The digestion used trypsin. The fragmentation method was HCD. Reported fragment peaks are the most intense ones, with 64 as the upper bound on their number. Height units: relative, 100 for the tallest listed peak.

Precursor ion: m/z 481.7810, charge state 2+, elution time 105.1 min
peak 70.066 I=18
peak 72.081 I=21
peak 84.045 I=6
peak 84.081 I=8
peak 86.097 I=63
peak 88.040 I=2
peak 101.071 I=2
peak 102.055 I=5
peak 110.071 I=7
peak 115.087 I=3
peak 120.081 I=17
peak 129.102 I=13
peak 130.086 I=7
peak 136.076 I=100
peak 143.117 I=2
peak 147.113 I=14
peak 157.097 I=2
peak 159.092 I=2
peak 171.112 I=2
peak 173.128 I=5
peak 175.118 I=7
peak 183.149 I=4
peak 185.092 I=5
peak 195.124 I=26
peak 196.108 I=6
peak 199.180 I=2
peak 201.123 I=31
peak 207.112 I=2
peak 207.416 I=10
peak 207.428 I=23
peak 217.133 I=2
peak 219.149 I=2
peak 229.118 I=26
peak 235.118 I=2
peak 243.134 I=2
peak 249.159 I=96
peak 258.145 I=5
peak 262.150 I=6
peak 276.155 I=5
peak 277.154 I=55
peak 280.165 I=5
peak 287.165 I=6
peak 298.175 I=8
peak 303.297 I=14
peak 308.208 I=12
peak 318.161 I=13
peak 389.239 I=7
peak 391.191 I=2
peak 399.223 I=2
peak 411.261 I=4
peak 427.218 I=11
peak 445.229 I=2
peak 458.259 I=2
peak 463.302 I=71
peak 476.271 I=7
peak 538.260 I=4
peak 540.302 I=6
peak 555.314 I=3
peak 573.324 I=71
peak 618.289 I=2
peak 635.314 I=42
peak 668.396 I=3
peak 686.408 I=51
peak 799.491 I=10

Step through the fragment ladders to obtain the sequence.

A neutral mass of 961.547 Da follows from the precursor at m/z 481.7810 with charge 2+.

y series, C-terminal end first, starting from the mass of water plus a proton (19.018):
y1 147.113: +128.095 = K
y2 276.155: +129.042 = E
y3 389.239: +113.084 = L/I
y4 476.271: +87.032 = S
y5 573.324: +97.053 = P
y6 686.408: +113.084 = L/I
y7 799.491: +113.083 = L/I
MH+ exceeds the last y ion by 163.06, corresponding to Y

Assigned peptide YLLPSLEK, theoretical mass 961.548 Da. The mass differences alone cannot distinguish L from I.

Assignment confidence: 99%
Marked peaks:
- 70.07: imm. P
- 84.05: imm. E-H2O
- 84.08: imm. K-NH3
- 86.10: imm. L/I
- 102.06: imm. E
- 129.10: y1-H2O+
- 130.09: y1-NH3+
- 136.08: imm. Y
- 147.11: y1+
- 157.10: int. PS-CO
- 173.13: int. SL-CO
- 185.09: int. PS
- 201.12: int. SL
- 243.13: int. LE
- 249.16: a2+
- 258.15: y2-H2O+
- 276.16: y2+
- 277.15: b2+
- 280.17: int. LPS-H2O
- 287.17: y5++
- 298.18: int. LPS
- 389.24: y3+
- 411.26: int. LLPS
- 427.22: int. PSLE
- 458.26: y4-H2O+
- 476.27: y4+
- 555.31: y5-H2O+
- 573.32: y5+
- 668.40: y6-H2O+
- 686.41: y6+
- 799.49: y7+